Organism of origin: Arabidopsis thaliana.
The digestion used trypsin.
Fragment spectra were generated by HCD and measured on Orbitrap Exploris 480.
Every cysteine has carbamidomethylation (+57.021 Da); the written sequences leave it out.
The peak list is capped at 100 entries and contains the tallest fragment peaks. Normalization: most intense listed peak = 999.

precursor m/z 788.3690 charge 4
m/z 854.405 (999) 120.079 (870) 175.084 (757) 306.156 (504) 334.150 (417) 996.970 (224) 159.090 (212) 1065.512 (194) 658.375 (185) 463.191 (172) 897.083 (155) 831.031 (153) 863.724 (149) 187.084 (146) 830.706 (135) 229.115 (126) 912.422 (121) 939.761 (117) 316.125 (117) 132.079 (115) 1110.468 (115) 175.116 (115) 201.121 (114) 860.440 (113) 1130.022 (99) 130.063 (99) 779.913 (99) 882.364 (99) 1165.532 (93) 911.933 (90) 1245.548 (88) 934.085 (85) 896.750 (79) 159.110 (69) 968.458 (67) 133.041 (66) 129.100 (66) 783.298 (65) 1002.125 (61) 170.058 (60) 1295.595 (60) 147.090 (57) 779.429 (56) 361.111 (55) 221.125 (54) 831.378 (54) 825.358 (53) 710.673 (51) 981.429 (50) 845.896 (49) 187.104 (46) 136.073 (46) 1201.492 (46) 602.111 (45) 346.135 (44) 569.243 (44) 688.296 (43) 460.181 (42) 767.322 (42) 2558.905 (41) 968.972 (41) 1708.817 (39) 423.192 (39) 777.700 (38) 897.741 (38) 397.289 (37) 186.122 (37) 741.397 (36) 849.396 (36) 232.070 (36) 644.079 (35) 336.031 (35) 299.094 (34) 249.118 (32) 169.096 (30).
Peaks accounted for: 175.116 = y1, 658.375 = y5, 860.440 = y7, 854.405 = y15(2+), 911.933 = y16(2+), 968.458 = y17(2+), 996.970 = y18(2+), 1065.512 = y19(2+), 710.673 = y19(3+), 1130.022 = y20(2+), 1165.532 = y21(2+), 1245.548 = y22(2+), 830.706 = y22(3+), 863.724 = y23(3+), 896.750 = y24(3+), 939.761 = y25(3+), 334.150 = b2, 463.191 = b3, 845.896 = y15-17(2+), 306.156 = a2, 201.121 = internal EV-28, 229.115 = internal EV, 232.070 = internal CA, 316.125 = internal WE, 361.111 = internal CAE, 423.192 = internal HGID, 460.181 = internal VCAE, 120.079 = imm F, 133.041 = imm C(cam), 136.073 = imm Y, 159.090 = imm W, 897.083 = y24(3+) isotope
Sequence: FWEVVCAEHGIDPTGRYTGDSDLQLER [0.98]
Monoisotopic mass: 3149.4513 Da; Error: -1.4 ppm; Matched intensity: 64%; Bonds covered: 14 of 26; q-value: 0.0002; Measured neutral mass: 3149.447 Da; Stretches of unproven order: F1-W2, P13-D20, S21-D22, L23-E26